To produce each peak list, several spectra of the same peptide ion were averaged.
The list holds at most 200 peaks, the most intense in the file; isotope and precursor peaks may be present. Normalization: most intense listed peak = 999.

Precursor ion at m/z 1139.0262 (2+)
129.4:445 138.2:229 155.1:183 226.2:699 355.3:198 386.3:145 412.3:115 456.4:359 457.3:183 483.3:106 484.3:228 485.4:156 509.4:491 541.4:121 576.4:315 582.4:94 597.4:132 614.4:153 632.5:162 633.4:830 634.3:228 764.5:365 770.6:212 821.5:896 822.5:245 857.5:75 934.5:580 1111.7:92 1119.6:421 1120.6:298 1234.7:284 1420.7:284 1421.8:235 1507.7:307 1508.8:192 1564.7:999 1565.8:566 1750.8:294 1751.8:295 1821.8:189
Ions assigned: 576.4 y5; 633.4 y6 +G; 764.5 y7 +M; 821.5 y8 +G; 934.5 y9 +L; 1119.6 y11 +GQ; 1234.7 y12 +D; 1420.7 y14 +GE; 1507.7 y15 +S; 1564.7 y16 +G; 1750.8 y17 +W; 1821.8 y18 +A; 456.4 b5; 770.6 b8 +AWG; 857.5 b9 +S; 155.1 b2-H2O; 226.2 b3-H2O; 509.4 b6-H2O; 634.3 y6+i; 822.5 y8+i; 1120.6 y11+i; 1421.8 y14+i; 1508.8 y15+i; 1565.8 y16+i; 1751.8 y17+i
Match: ATAVLAWGSGEDGQLGMGGNEEK (confidence 0.99)
Modifications: none; Theoretical neutral mass: 2276.0379 Da; Bonds covered: 12 of 22; Order taken from the database: A1-L5, G10-E11, G13-Q14, G19-K23

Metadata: The analysed material came from Zea mays. The spectra were recorded with HCD fragmentation. The fragment scans are low resolution (about ±0.5 m/z).